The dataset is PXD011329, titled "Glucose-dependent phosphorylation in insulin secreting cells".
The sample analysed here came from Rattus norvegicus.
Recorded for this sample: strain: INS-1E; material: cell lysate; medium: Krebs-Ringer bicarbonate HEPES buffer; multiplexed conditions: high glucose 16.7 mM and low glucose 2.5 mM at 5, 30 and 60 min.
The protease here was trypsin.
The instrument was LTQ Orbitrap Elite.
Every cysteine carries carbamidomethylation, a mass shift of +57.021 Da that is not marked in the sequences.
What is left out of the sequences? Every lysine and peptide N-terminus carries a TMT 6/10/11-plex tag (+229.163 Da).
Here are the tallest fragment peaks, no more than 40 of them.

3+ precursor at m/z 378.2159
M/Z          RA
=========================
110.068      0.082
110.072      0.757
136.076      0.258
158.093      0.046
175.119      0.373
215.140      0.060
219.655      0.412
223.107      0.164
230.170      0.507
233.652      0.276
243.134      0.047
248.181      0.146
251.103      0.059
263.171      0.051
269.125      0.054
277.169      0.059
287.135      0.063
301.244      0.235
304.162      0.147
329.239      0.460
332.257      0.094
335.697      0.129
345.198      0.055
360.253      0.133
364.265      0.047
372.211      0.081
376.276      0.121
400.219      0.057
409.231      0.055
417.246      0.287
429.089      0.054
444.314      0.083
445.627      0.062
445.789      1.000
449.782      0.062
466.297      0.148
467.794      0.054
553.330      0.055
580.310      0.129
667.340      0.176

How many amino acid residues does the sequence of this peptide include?
Residues: 7.

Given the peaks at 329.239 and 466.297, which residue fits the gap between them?
Difference 137.058, in line with histidine (H) (residue mass 137.059).

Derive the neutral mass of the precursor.
In daltons, 1131.626, from (m/z − 1.00728) × 3.

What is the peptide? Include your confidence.
VHSYLER
Match probability: 99%

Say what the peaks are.
110.07 = immonium H, 230.17 = intact tag, 329.24 = b1, 175.12 = y1, 417.25 = y3, 233.65 = b2 2+, 136.08 = immonium Y, 301.24 = a1, 667.34 = y5, 223.11 = SY-CO internal, 466.30 = b2, 304.16 = y2, 580.31 = y4, 372.21 = prec-H2O 3+, 287.14 = y2-NH3, 215.14 = LE-CO internal, 251.10 = SY internal, 277.17 = b3 2+, 400.22 = y3-NH3, 553.33 = b3, 243.13 = LE internal, 158.09 = y1-NH3

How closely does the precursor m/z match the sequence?
The m/z calculates to 378.2153, so the error is +1.7 ppm.

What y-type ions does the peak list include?
y1, y2, y3, y4 and y5.

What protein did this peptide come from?
Lysine-specific histone demethylase (Kdm1a, A0ABK0LI04), residues 252 to 258.

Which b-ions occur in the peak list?
b1, b2 and b3.